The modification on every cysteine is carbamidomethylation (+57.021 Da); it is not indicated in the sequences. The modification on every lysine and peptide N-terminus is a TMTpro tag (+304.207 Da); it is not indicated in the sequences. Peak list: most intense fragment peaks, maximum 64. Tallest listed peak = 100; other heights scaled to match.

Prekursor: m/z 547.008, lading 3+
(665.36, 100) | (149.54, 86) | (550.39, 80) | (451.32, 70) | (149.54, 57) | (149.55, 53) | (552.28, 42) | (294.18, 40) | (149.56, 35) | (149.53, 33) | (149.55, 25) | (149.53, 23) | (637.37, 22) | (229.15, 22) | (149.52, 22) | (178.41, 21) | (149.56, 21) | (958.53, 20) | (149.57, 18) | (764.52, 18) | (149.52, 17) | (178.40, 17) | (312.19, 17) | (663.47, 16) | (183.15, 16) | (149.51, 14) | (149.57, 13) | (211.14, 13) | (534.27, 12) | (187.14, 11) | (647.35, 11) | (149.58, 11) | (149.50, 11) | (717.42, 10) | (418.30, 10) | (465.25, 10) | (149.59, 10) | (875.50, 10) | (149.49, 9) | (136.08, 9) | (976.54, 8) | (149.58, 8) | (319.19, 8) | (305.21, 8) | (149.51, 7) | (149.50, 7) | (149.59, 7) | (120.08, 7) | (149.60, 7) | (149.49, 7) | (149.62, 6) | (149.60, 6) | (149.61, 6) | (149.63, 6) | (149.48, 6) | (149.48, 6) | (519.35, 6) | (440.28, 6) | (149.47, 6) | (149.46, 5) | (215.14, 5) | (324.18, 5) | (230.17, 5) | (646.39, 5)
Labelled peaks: y1 +K at 451.32, y2 +V at 550.39, y3 +I at 663.47, y4 +T at 764.52, b1 +C at 465.25, b2 +S at 552.28, b3 +I at 665.36, b5 +PL at 875.50, b6 +T at 976.54, b2-H2O at 534.27, b3-H2O at 647.35, b6-H2O at 958.53, a3 at 637.37, internal-PLT-H2O at 294.18, internal-PLT at 312.19, whole tag at 305.21
Peptide: CSIPLTIVK (confident)
Elemental formula: C62[13C]14H133N13[15N]4O19S | Cleavages seen: 7 of 8 | Protein match: Arginine--tRNA ligase, cytoplasmic (RARS1, P54136) | Location: 369-377 | Protein's organism: Homo sapiens | Neutral mass: 1638.002 Da | Cleavage: one end was not made by the enzyme | Residues the ladder does not order: P4-L5

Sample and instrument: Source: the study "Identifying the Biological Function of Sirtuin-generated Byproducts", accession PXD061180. The sample was taken from Homo sapiens. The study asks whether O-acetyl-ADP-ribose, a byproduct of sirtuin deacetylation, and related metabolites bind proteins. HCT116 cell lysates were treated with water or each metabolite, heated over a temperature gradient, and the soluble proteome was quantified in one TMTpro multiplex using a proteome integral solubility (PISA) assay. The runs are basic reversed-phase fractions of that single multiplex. The sample: strain: HCT116; material: cell lysate; extract: soluble fraction after 48-58 °C heat gradient; multiplexed treatments: water control, O-acetyl-ADP-ribose, ADP-ribose, nicotinamide, NAD, AMP (1 mM each). Enzyme used for proteolysis: trypsin. Recorded with HCD fragmentation (instrument: Orbitrap Fusion Lumos).